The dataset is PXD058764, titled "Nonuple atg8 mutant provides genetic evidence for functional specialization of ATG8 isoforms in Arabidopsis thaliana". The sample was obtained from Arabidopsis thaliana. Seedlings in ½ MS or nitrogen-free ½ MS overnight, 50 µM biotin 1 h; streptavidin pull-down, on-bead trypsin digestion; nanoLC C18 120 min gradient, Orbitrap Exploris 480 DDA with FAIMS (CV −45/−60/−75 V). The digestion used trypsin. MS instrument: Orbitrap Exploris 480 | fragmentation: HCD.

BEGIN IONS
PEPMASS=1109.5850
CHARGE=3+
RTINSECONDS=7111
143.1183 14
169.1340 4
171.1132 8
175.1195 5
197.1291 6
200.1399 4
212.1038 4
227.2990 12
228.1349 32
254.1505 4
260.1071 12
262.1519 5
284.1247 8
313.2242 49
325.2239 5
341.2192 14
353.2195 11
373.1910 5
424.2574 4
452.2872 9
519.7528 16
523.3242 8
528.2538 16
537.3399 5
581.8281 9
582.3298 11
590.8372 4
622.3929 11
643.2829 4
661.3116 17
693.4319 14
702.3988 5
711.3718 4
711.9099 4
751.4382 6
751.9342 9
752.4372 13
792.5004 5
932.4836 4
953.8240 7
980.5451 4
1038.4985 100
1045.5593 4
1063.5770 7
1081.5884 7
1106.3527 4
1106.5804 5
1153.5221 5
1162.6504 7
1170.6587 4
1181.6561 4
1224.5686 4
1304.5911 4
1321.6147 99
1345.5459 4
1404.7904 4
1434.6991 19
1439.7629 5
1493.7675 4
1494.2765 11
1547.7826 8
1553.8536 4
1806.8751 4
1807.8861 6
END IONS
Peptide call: LGGIPVGVVAVETQTVMQIIPADPGQLDSHER (confidence 99%)
Monoisotopic mass: 3325.7340 Da
Share of listed intensity explained: 75%
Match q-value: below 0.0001
Residues whose order the peaks leave open: L1-G2, P5-V6, G7-V8, A10-V16, M17-Q18, P24-L27, S29-E31
Explained peaks:
143.1183,a2+
169.1340,internal PV-CO
171.1132,b2+
175.1195,y1+
197.1291,internal PV
200.1399,a3+
228.1349,b3+
254.1505,internal PVG
260.1071,internal MQ
284.1247,internal PAD
313.2242,a4+
341.2192,b4+
353.2195,internal PVGV
373.1910,internal MQI
452.2872,internal QIIP
519.7528,y9++
523.3242,internal PVGVVA
528.2538,y4+
537.3399,b6+
643.2829,y5+
661.3116,y12++
693.4319,b8+
792.5004,b9+
1038.4985,y9+
1153.5221,y10+
1224.5686,y11+
1304.5911,y12-NH3+
1321.6147,y12+
1434.6991,y13+
1493.7675,y28++
1494.2765,y28++ 13C
1547.7826,y14+
1806.8751,y16+
1807.8861,y16+ 13C